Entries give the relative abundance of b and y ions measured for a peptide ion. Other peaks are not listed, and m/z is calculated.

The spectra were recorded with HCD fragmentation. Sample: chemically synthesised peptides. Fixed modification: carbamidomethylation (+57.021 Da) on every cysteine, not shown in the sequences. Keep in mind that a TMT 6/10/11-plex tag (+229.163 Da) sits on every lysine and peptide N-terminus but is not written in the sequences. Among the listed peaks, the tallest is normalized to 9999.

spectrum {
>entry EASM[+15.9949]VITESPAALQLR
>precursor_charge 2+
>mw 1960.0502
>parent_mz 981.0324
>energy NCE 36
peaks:
175.119;5185 <y1>
288.203;370 <y2>
359.213;9999 <b1>
416.262;1111 <y3>
430.250;6293 <b2>
517.282;6664 <b3>
529.346;1111 <y4>
664.317;3332 <b4>
763.386;2964 <b5>
768.473;5185 <y7>
855.505;8520 <y8>
876.470;2221 <b6>
977.518;1111 <b7>
984.547;4814 <y9>
1085.595;9628 <y10>
1106.560;1852 <b8>
1193.592;1482 <b9>
1198.679;8149 <y11>
1297.747;4074 <y12>
1531.815;741 <y14>
1602.852;741 <y15>
}

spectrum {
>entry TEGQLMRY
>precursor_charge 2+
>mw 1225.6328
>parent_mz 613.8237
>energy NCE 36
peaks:
182.081;800 <y1>
331.218;1200 <b1>
338.182;800 <y2>
460.260;1800 <b2>
469.223;400 <y3>
517.282;1500 <b3>
523.287;2199 <b7 2+>
582.307;400 <y4>
645.341;9999 <b4>
710.365;300 <y5>
758.425;7597 <b5>
767.387;3601 <y6>
889.465;2800 <b6>
896.429;1999 <y7>
}

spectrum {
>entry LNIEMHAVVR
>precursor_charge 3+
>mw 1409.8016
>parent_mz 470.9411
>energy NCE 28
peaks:
175.119;1200 <y1>
274.187;500 <y2>
291.180;6401 <y5 2+>
343.254;500 <b1>
356.700;3999 <y6 2+>
373.256;2900 <y3>
421.221;300 <y7 2+>
444.293;9999 <y4>
457.297;4099 <b2>
477.763;100 <y8 2+>
484.265;3300 <b6 2+>
519.784;1999 <b7 2+>
534.785;200 <y9 2+>
569.318;800 <b8 2+>
570.381;3701 <b3>
581.352;5297 <y5>
618.852;300 <b9 2+>
699.424;7597 <b4>
712.392;2500 <y6>
830.464;4499 <b5>
841.435;800 <y7>
954.519;100 <y8>
}

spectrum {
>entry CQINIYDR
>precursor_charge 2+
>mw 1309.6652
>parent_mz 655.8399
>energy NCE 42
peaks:
175.119;9999 <y1>
290.146;600 <y2>
390.201;2600 <b1>
453.209;600 <y3>
518.259;4199 <b2>
566.293;400 <y4>
631.344;1899 <b3>
680.336;500 <y5>
745.386;3899 <b4>
793.420;400 <y6>
858.471;800 <b5>
921.479;500 <y7>
1136.561;400 <b7>
}

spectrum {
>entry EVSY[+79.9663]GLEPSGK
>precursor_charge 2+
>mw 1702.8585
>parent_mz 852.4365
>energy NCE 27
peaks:
359.213;3501 <b1>
376.276;1100 <y1>
433.297;1100 <y2>
458.281;3798 <b2>
520.329;400 <y3>
545.313;1000 <b3>
617.382;9999 <y4>
673.334;100 <y10 2+>
746.425;1500 <y5>
788.343;700 <b4>
845.364;600 <b5>
916.530;1300 <y7>
958.448;1100 <b6>
1087.491;4099 <b7>
1159.560;300 <y8>
1246.592;1200 <y9>
1345.660;700 <y10>
}

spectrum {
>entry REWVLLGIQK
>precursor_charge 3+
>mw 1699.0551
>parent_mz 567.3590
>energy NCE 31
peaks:
193.639;100 <b1 2+>
252.671;1400 <y2 2+>
258.161;1100 <b2 2+>
309.213;800 <y3 2+>
337.724;200 <y4 2+>
351.200;700 <b3 2+>
376.276;4399 <y1>
386.271;200 <b1>
394.266;700 <y5 2+>
400.734;2099 <b4 2+>
450.808;200 <y6 2+>
457.276;6699 <b5 2+>
504.334;9999 <y2>
513.819;8598 <b6 2+>
515.314;100 <b2>
542.329;7001 <b7 2+>
598.871;5297 <b8 2+>
617.418;2199 <y3>
662.901;2300 <b9 2+>
674.440;9301 <y4>
701.393;300 <b3>
787.524;3100 <y5>
800.462;1300 <b4>
900.608;1000 <y6>
913.546;2300 <b5>
999.676;300 <y7>
1026.630;1200 <b6>
1083.651;2400 <b7>
1185.756;400 <y8>
1196.735;600 <b8>
}

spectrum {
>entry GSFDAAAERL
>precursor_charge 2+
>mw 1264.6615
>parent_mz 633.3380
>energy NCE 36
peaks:
132.102;1400 <y1>
288.203;2500 <y2>
374.224;1400 <b2>
567.791;3300 <b9 2+>
630.357;7900 <y6>
636.319;9999 <b4>
707.356;3701 <b5>
745.384;800 <y7>
778.393;4899 <b6>
849.430;3501 <b7>
978.473;1600 <b8>
979.484;1999 <y9>
}